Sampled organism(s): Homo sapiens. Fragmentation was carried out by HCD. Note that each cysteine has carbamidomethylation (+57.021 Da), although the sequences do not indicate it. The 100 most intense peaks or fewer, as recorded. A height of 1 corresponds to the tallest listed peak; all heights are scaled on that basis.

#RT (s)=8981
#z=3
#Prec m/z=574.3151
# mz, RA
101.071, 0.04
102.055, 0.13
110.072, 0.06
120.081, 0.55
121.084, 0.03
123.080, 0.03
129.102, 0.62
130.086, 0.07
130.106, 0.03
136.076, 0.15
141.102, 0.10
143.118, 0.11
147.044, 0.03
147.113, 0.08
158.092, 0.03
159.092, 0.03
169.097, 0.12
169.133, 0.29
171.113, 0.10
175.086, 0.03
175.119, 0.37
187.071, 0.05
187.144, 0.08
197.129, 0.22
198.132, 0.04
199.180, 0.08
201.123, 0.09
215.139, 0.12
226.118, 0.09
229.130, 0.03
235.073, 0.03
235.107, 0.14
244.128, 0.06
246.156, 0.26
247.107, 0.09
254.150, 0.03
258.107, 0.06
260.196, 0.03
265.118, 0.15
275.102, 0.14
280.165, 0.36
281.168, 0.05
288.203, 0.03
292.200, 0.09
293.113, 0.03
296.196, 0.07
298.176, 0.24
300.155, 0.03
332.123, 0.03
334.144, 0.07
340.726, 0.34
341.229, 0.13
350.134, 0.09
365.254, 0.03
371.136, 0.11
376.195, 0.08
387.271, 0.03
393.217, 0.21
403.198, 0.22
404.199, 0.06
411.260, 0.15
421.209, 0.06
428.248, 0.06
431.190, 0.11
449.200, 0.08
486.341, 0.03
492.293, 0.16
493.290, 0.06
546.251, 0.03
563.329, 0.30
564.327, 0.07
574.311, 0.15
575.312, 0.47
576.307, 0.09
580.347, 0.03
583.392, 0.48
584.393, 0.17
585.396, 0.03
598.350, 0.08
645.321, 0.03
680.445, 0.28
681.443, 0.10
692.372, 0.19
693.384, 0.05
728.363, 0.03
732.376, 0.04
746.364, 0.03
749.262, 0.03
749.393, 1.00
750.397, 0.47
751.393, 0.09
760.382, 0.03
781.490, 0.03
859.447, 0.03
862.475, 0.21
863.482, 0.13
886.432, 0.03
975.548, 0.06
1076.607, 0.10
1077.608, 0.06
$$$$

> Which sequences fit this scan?
EYGVPVTLIGEAVFAR 0.99

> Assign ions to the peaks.
102.055 a1, 120.081 imm(F), 121.084 imm(F) 13C, 136.076 imm(Y), 143.118 int IG-CO, 158.092 y1-NH3, 169.133 int VP-CO, 171.113 int IG, 175.119 y1, 187.071 int GE, 187.144 int TL-CO, 197.129 int VP, 198.132 int VP 13C, 201.123 int VT, 215.139 int TL, 229.130 y2-NH3, 246.156 y2, 254.150 int GVP, 258.107 int GEA, 265.118 a2, 275.102 b2-H2O, 280.165 int PVT-H2O, 281.168 int PVT-H2O 13C, 293.113 b2, 296.196 int VPV, 298.176 int PVT, 300.155 int IGE, 332.123 b3-H2O, 350.134 b3, 376.195 y3-NH3, 393.217 y3, 411.260 int PVTL, 421.209 a4, 431.190 b4-H2O, 449.200 b4, 492.293 y4, 546.251 b5, 563.329 y5, 574.311 p+++, 645.321 b6, 692.372 y6, 728.363 b7-H2O, 732.376 y7-NH3, 746.364 b7, 749.393 y7, 750.397 y7 13C, 751.393 y7 13C2, 859.447 b8, 862.475 y8, 863.482 y8 13C, 975.548 y9, 1076.607 y10, 1077.608 y10 13C

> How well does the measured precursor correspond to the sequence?
The theoretical m/z is 574.3138, which gives an error of +2.3 ppm.